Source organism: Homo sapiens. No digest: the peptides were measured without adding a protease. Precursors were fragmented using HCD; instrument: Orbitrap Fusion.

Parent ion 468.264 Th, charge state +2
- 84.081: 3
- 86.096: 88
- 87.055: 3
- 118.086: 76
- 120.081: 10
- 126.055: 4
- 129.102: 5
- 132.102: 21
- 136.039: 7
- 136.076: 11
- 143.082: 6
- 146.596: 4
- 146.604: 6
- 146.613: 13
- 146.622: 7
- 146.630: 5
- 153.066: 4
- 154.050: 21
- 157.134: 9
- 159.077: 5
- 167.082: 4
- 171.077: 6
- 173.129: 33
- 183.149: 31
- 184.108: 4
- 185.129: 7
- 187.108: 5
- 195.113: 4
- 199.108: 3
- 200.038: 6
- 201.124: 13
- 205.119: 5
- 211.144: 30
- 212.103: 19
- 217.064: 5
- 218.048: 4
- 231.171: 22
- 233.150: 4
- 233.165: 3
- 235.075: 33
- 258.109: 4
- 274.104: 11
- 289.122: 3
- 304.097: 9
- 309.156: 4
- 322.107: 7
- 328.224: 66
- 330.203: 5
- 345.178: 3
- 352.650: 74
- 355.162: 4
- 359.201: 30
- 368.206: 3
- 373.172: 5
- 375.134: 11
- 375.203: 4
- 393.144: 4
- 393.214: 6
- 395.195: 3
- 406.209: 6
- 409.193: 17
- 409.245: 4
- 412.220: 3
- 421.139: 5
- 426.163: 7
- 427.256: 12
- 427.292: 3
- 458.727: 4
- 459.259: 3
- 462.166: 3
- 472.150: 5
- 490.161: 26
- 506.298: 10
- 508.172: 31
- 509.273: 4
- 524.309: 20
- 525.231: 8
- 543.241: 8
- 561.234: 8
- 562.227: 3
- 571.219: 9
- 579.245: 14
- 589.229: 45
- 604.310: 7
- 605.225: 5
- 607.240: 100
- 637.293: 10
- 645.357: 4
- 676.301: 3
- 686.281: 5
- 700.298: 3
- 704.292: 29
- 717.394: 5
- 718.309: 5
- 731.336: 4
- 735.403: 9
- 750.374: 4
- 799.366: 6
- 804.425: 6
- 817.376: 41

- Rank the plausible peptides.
  SLPNPPPTI
Estimated probability: 99%

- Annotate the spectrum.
  132.102 y1, 233.150 y2, 330.203 y3, 427.256 y4, 524.309 y5, 735.403 y7, 201.124 b2, 412.220 b4, 509.273 b5, 804.425 b8, 409.245 y4-H2O, 506.298 y5-H2O, 717.394 y7-H2O, 395.195 b4-NH3, 173.129 a2, 459.259 precursor-H2O^2+, 86.096 immonium L/I, 87.055 immonium N
Probably mixed in: SM[+15.9949]SADVPLV, charge 2, m/z 467.73; its peaks: 118.086 y1, 231.171 y2, 235.075 b2, 322.107 b3, 328.224 y3, 393.144 b4, 427.292 y4, 508.172 b5, 607.240 b6, 704.292 b7, 817.376 b8